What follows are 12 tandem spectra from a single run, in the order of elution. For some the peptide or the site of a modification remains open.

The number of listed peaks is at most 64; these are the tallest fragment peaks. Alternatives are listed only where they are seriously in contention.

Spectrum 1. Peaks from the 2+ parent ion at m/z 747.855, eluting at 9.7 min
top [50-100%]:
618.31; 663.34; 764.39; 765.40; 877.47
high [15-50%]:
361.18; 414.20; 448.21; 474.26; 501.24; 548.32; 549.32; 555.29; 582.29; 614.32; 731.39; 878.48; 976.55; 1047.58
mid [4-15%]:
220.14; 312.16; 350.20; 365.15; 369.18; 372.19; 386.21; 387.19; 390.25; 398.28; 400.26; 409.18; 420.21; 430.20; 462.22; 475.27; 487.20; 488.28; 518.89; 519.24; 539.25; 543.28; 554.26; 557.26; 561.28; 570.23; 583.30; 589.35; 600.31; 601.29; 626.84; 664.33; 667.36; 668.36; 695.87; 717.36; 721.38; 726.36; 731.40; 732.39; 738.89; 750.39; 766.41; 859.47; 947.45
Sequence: GSTDSAVITDGTSGAR
Estimated probability: 99%
Close rivals: none close
Mods: none; Calculated mass: 1493.6958 Da; Explained intensity: 56%; Bonds covered: 8 of 15; Taxon: Saccharomyces cerevisiae
Fragment ions: 361.18: b4, 372.19: y4-H2O, 390.25: y4, 420.21: a5, 430.20: b5-H2O, 448.21: b5, 474.26: y5-NH3, 475.27: y5-NH3 13C, 501.24: b6-H2O, 519.24: b6, 548.32: y6, 600.31: b7-H2O, 618.31: b7, 663.34: y7, 664.33: y7 13C, 731.39: b8, 738.89: parent-H2O²⁺, 764.39: y8, 859.47: y9-H2O, 877.47: y9, 878.48: y9 13C, 947.45: b10, 976.55: y10, 1047.58: y11

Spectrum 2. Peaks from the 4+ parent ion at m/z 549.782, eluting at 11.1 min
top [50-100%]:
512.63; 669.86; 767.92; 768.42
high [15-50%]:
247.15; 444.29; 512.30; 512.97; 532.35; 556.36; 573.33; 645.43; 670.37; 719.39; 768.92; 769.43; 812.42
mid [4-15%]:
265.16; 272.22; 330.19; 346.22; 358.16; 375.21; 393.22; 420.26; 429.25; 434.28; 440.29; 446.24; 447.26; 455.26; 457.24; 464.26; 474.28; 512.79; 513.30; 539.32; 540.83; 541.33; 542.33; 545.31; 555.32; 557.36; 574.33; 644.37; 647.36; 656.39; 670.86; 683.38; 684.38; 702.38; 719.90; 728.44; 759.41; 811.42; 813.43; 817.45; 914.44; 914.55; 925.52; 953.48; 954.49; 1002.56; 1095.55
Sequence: VAQYTVPVGK[Carboxymethyl]AANEHETAPR
Estimated probability: 70%
Close rivals: none close
Fragment ions: 272.22: y2, 420.26: y7²⁺, 434.28: a4, 444.29: y4, 512.30: y14³⁺, 512.97: y9²⁺, 542.33: b10-H2O²⁺ or b15³⁺, 555.32: y5-H2O, 556.36: y5-NH3, 557.36: y5-NH3 13C, 573.33: y5, 574.33: y5 13C, 644.37: b6-H2O, 645.43: b6-NH3, 669.86: y12²⁺, 719.39: y13²⁺, 759.41: b7, 767.92: y14²⁺, 812.42: b15²⁺, 817.45: y15²⁺, 953.48: y8, 1002.56: b19-H2O²⁺, 1095.55: y10

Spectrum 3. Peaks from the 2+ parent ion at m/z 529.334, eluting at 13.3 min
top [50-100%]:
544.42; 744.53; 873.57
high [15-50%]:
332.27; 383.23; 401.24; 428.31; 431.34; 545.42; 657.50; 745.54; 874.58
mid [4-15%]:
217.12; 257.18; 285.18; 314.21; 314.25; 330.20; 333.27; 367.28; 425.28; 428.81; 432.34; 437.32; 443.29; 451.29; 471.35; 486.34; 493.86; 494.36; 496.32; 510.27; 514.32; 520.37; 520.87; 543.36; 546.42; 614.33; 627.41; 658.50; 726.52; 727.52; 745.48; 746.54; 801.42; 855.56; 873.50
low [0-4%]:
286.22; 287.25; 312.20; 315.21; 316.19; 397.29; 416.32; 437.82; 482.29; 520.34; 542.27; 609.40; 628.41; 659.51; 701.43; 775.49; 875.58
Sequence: ALESILVK[Carbamidomethyl]K
Estimated probability: 70%
Close rivals: none close
Fragment ions: 314.25: b3, 332.27: y2, 383.23: b4-H2O, 401.24: b4, 428.31: y7-H2O²⁺, 431.34: y3, 432.34: y3 13C, 437.32: y7²⁺, 486.34: a5, 493.86: y8²⁺, 496.32: b5-H2O, 514.32: b5, 520.37: parent-H2O²⁺, 544.42: y4, 545.42: y4 13C, 609.40: b6-H2O, 627.41: b6, 657.50: y5, 658.50: y5 13C, 727.52: y6-NH3, 744.53: y6, 745.48: y6 13C, 855.56: y7-H2O, 873.57: y7, 874.58: y7 13C

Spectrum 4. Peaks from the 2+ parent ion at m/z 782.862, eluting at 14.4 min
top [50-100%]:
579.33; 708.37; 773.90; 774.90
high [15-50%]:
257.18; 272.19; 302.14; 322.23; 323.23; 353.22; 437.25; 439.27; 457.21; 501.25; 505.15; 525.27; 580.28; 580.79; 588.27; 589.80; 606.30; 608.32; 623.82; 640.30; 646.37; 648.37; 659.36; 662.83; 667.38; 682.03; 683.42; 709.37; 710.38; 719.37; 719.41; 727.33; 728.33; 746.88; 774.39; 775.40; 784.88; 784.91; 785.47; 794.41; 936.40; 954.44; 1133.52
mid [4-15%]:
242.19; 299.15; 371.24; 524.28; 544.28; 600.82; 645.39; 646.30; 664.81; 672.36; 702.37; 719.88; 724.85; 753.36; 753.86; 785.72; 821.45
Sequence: QIEGDNSLEAADFR
Estimated probability: 99%
Close rivals: none close
Mods: none; Calculated mass: 1563.7165 Da; Explained intensity: 32%; Bonds covered: 7 of 13; Taxon: Saccharomyces cerevisiae
Fragment ions: 242.19: b2, 322.23: y2, 353.22: b3-H2O, 371.24: b3, 437.25: y3, 525.27: b5-H2O, 579.33: y5, 580.28: y5 13C, 640.30: b6-NH3, 708.37: y6, 709.37: y6 13C, 727.33: b7-NH3, 773.90: parent-H2O²⁺, 821.45: y7

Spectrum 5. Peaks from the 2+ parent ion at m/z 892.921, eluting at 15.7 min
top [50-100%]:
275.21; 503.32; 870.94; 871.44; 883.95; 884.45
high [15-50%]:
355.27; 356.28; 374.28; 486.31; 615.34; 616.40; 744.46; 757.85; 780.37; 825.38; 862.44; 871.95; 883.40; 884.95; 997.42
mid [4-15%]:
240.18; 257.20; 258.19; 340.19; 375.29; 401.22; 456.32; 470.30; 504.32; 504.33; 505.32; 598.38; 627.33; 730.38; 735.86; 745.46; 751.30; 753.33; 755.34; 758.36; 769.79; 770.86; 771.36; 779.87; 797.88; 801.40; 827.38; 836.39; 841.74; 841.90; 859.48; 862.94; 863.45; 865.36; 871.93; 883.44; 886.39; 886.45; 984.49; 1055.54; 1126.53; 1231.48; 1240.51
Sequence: LIQMEDATDQIEVQK plus an aluminium ion in place of three protons (+23.958 Da), site not determined
Estimated probability: 90%
Close rivals: none close
Taxon: Saccharomyces cerevisiae
Fragment ions: 257.20: y2-H2O, 258.19: y2-NH3, 275.21: y2, 355.27: b3, 374.28: y3, 375.29: y3 13C, 486.31: b4, 503.32: y4, 504.32: y4 13C, 598.38: b5-NH3 or y5-H2O, 615.34: b5, 616.40: y5, 730.38: b6, 744.46: y6, 745.46: y6 13C, 779.87: y13²⁺, 801.40: b7, 836.39: y14²⁺, 883.40: y7, 883.95: parent-H2O²⁺, 984.49: y8, 1055.54: y9

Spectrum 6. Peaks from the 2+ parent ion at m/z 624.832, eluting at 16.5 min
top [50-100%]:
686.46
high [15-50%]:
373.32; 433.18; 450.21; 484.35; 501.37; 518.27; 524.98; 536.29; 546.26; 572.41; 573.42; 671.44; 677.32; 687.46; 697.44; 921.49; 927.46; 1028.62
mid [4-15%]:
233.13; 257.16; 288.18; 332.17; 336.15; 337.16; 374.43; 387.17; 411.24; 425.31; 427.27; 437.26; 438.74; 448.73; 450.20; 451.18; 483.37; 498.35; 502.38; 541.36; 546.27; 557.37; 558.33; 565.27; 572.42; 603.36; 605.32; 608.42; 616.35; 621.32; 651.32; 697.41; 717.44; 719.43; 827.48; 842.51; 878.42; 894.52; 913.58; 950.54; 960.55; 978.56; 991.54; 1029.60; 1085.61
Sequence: YGDNINAQLLK
Estimated probability: 99%
Close rivals: none close
Mods: none; Calculated mass: 1247.6510 Da; Explained intensity: 42%; Bonds covered: 8 of 10; Taxon: Saccharomyces cerevisiae
Fragment ions: 336.15: b3, 373.32: y3, 374.43: y3 13C, 433.18: b4-NH3, 450.21: b4, 483.37: y4-H2O, 484.35: y4-NH3, 501.37: y4, 546.26: b5-NH3, 572.41: y5, 677.32: b6, 686.46: y6, 687.46: y6 13C, 913.58: y8, 1028.62: y9, 1029.60: y9 13C, 1085.61: y10

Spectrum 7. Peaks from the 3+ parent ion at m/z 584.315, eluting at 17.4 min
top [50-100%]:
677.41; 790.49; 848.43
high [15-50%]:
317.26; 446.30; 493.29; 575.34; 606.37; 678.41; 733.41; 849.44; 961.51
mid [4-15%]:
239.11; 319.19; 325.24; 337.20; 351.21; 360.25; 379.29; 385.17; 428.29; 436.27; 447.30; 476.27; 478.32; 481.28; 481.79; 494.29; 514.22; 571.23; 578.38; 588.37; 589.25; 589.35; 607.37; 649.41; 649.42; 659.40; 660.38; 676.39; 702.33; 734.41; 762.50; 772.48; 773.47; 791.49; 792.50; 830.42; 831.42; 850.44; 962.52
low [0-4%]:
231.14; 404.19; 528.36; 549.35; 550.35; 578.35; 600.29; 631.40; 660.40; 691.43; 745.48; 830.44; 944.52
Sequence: QAHVGIALLN[Deamidated]GTEEGLK
Estimated probability: 98%
Close rivals: none close
Mods: deamidation on N10; Calculated mass: 1749.9261 Da; Explained intensity: 77%; Bonds covered: 12 of 16; Taxon: Saccharomyces cerevisiae
Fragment ions: 317.26: y3, 319.19: b3-H2O, 337.20: b3, 428.29: y4-H2O, 436.27: b4, 446.30: y4, 447.30: y4 13C, 476.27: b5-NH3, 481.28: y9²⁺, 493.29: b5, 575.34: y5, 588.37: b6-H2O, 606.37: b6, 607.37: b6 13C, 659.40: b7-H2O or y6-NH3, 660.38: b7-NH3, 676.39: y6, 677.41: b7, 678.41: b7 13C, 733.41: y7, 734.41: y7 13C, 772.48: b8-H2O, 773.47: b8-NH3, 790.49: b8, 791.49: b8 13C, 830.42: y8-H2O, 831.42: y8-NH3, 848.43: y8, 849.44: y8 13C, 944.52: y9-NH3, 961.51: y9, 962.52: y9 13C

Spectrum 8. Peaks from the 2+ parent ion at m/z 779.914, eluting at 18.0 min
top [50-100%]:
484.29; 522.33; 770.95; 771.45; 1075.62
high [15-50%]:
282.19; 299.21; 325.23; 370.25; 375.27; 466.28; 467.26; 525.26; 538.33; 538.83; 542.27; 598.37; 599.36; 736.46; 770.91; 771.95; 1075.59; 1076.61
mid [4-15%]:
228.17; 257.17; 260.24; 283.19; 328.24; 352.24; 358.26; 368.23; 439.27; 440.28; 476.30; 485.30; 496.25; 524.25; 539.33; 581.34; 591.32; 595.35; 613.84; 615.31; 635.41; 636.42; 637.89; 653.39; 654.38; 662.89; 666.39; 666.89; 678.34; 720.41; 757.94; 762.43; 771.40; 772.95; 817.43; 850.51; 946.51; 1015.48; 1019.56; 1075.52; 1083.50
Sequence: QVAANPQNTIFDIK
Estimated probability: 99%
Close rivals: none close
Mods: none; Calculated mass: 1557.8151 Da; Explained intensity: 49%; Bonds covered: 11 of 13; Taxon: Saccharomyces cerevisiae
Fragment ions: 228.17: b2, 260.24: y2, 282.19: b3-NH3, 299.21: b3, 352.24: b4-H2O, 358.26: y3-NH3, 370.25: b4, 375.27: y3, 466.28: b5-H2O, 484.29: b5, 485.30: b5 13C, 522.33: y4, 538.33: y9²⁺, 581.34: b6, 595.35: y10²⁺, 635.41: y5, 666.39: y12²⁺, 736.46: y6, 770.95: parent-H2O²⁺, 850.51: y7, 1019.56: b10-H2O, 1075.62: y9, 1076.61: y9 13C

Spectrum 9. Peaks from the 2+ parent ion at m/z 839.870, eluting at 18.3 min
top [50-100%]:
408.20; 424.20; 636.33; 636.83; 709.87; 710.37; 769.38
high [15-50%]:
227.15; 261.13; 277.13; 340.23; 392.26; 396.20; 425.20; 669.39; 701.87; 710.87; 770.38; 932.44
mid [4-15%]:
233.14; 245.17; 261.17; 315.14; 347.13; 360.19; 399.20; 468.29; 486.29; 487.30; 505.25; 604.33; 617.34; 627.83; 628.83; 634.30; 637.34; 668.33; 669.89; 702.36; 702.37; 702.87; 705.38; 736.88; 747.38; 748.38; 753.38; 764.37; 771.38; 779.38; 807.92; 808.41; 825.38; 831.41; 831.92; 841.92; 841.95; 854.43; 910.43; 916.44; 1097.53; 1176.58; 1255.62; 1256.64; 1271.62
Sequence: MEFPELYTEM[Oxidation]SGTK
Estimated probability: 99%
Close rivals: none close
Mods: oxidation on M10; Calculated mass: 1677.7266 Da; Explained intensity: 36%; Bonds covered: 8 of 13; Taxon: Saccharomyces cerevisiae
Fragment ions: 233.14: a2, 261.13: b2, 392.26: y4, 408.20: b3, 505.25: b4, 634.30: b5, 636.33: y11²⁺, 668.33: y6, 709.87: y12²⁺, 747.38: b6, 769.38: y7, 770.38: y7 13C, 910.43: b7, 932.44: y8, 1271.62: y11

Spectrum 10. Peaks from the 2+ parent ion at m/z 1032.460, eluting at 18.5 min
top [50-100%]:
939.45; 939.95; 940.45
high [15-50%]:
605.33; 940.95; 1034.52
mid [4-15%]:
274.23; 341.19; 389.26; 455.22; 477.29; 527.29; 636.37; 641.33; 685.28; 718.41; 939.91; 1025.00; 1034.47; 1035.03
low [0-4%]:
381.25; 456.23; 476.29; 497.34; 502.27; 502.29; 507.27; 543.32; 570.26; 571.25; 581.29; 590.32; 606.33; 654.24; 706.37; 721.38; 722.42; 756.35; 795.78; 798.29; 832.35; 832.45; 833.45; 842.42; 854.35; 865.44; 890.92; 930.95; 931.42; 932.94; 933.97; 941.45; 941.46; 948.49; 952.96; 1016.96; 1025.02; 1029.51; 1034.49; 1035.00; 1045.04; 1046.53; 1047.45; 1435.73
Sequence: SVPNENDDFVDNLESDVR
Estimated probability: 99%
Close rivals: none close
Mods: none; Calculated mass: 2062.9080 Da; Explained intensity: 31%; Bonds covered: 12 of 17; Taxon: Saccharomyces cerevisiae
Fragment ions: 274.23: y2, 381.25: b4-NH3, 389.26: y3, 476.29: y4, 527.29: b5, 605.33: y5, 606.33: y5 13C, 641.33: b6, 718.41: y6, 756.35: b7, 832.45: y7, 854.35: b8-NH3, 890.92: y15²⁺, 939.45: y16²⁺, 1029.51: y9-NH3, 1046.53: y9

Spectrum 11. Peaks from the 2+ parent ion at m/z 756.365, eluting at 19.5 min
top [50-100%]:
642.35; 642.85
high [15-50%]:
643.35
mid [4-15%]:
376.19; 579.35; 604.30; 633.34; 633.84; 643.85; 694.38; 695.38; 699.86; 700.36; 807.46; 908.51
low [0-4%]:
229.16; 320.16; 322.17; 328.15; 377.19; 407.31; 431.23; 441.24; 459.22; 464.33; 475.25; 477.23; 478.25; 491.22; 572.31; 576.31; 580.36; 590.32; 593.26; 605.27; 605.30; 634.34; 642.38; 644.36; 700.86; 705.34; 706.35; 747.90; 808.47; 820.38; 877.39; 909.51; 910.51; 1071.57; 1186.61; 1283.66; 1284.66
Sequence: LDPDYTLDN[Deamidated]GFLK
Estimated probability: 98%
Close rivals: none close
Mods: deamidation on N9; Calculated mass: 1510.7191 Da; Explained intensity: 52%; Bonds covered: 9 of 12; Taxon: Saccharomyces cerevisiae
Fragment ions: 407.31: y3, 464.33: y4, 579.35: y5, 580.36: y5 13C, 604.30: b5, 605.27: b5 13C, 633.34: y11-H2O²⁺, 642.35: y11²⁺, 694.38: y6, 695.38: y6 13C, 699.86: y12²⁺, 705.34: b6, 706.35: b6 13C, 807.46: y7, 808.47: y7 13C, 908.51: y8, 909.51: y8 13C, 1071.57: y9

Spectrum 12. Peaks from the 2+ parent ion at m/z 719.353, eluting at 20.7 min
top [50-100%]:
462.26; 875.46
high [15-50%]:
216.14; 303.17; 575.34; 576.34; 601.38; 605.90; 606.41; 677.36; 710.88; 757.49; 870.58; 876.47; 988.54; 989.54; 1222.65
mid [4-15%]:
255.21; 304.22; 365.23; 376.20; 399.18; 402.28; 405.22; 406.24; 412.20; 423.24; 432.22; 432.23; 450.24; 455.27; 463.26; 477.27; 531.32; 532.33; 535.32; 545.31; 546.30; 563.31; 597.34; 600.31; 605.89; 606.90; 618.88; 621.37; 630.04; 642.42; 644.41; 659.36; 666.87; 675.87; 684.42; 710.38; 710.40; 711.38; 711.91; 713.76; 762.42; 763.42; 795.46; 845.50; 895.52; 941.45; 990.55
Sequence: SQSFINWLGEEK
Estimated probability: 99%
Close rivals: none close
Mods: none; Calculated mass: 1436.6936 Da; Explained intensity: 51%; Bonds covered: 9 of 11; Taxon: Saccharomyces cerevisiae
Fragment ions: 216.14: b2, 303.17: b3, 405.22: y3, 432.23: b4-H2O, 450.24: b4, 462.26: y4, 463.26: y4 13C, 535.32: a5, 545.31: b5-H2O, 546.30: b5-NH3, 563.31: b5, 575.34: y5, 659.36: b6-H2O, 666.87: y11-H2O²⁺, 675.87: y11²⁺, 677.36: b6, 710.40: parent-H2O²⁺, 845.50: b7-H2O, 875.46: y7, 876.47: y7 13C, 988.54: y8, 989.54: y8 13C, 1222.65: y10

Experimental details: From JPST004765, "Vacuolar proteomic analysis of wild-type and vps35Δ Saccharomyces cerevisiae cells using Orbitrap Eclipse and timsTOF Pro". Organism of origin: Saccharomyces cerevisiae. Label-free proteomics of vacuoles isolated from wild-type and vps35Δ (retromer-deficient) Saccharomyces cerevisiae BY4741 cells harvested at stationary phase. The aim is to identify retromer cargoes that accumulate on vacuoles when retromer fails and that promote vacuolar membrane curvature linked to lipid droplet degradation. Recorded for this sample: strain: BY4741; material: isolated vacuoles; genotype: vps35 deletion; time: stationary phase. Digest: trypsin. Low-resolution MS/MS; allow 0.5 m/z on fragment masses.